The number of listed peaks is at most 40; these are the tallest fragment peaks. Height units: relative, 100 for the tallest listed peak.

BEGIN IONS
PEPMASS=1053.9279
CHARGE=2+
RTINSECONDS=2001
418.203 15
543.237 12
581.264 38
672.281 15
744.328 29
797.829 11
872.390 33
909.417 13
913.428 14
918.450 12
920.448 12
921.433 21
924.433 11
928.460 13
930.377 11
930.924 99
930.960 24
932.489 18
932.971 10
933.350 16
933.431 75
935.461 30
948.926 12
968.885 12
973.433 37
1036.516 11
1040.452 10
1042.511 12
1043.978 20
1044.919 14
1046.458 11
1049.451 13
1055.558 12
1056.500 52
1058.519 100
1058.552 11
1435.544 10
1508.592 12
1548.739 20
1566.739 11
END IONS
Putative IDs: {"AVAADDEEM[Oxidation]DATQYYENR": "99%"}
Modified residues: oxidation on M9
Calculated monoisotopic mass: 2105.8484 Da
Error: -3.4 ppm
Bonds covered: 9 of 17
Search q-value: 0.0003
Neutral mass: 2105.841 Da
Fragment ions: 418.203: y3; 581.264: y4; 744.328: y5; 872.390: y6; 973.433: y7; 933.350: y15^2+; 968.885: y16^2+; 543.237: b6; 672.281: b7; 1508.592: b14-18; 1044.919: precursor-18^2+

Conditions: Biological source: Arabidopsis thaliana. Recorded for this sample: extract: IgG bead affinity purification, in-gel tryptic digest. The peptides come from proteins digested with trypsin. Analysis was carried out on maXis.